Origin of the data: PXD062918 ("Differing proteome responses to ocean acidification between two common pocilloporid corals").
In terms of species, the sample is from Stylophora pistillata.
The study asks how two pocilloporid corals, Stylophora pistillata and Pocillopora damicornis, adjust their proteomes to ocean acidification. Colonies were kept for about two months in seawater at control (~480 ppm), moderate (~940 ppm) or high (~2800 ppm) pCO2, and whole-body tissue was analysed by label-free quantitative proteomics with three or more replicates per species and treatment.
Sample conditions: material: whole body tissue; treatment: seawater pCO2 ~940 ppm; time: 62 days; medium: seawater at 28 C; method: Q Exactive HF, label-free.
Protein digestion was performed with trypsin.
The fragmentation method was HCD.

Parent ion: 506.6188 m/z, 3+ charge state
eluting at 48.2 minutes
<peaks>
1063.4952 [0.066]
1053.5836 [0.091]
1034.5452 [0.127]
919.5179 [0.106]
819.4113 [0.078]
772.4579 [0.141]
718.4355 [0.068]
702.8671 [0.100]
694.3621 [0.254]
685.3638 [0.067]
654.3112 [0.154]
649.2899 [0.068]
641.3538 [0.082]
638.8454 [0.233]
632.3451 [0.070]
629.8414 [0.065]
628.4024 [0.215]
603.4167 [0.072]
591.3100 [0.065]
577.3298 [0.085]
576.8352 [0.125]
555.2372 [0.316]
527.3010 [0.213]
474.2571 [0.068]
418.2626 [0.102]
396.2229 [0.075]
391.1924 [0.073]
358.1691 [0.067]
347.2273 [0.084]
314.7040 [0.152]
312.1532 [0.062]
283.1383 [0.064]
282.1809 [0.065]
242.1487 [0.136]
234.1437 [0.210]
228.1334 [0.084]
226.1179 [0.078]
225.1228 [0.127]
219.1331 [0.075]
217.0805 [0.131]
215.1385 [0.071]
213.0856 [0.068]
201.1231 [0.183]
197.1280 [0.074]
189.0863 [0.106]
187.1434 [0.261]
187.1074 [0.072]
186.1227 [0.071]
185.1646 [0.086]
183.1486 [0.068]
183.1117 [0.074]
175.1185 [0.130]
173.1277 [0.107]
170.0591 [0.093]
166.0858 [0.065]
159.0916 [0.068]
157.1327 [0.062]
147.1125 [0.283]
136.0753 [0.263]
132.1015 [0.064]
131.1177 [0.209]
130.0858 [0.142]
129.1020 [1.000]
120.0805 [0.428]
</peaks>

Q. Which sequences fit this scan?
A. {"LQGGKDFGSPLAISK": 0.90}

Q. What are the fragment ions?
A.
* 120.0805 = F immonium
* 129.1020 = y1-H2O
* 130.0858 = y1-NH3
* 147.1125 = y1
* 201.1231 = y4-NH3^2
* 225.1228 = b2-NH3
* 234.1437 = y2
* 242.1487 = b2
* 282.1809 = int PLA
* 314.7040 = y6^2
* 347.2273 = y3
* 358.1691 = int GGKD
* 391.1924 = int KDF
* 418.2626 = y4
* 628.4024 = y6
* 629.8414 = y13-H2O^2
* 638.8454 = y13^2
* 694.3621 = y14-NH3^2
* 702.8671 = y14^2
* 772.4579 = y8
* 919.5179 = y9
* 1034.5452 = y10

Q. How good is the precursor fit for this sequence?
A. The error is +6.3 ppm relative to the theoretical m/z of 506.6156.

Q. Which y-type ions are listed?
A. y1, y2, y3, y4, y6, y8, y9, y10, y13 and y14.

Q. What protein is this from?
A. PDZ and LIM domain protein 5 (PDLIM5, A0A2B4RTQ4), residues 20 to 34.

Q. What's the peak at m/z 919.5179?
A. What appears at m/z 919.5179 is y9, namely the last 9 residues (FGSPLAISK), charge 1+.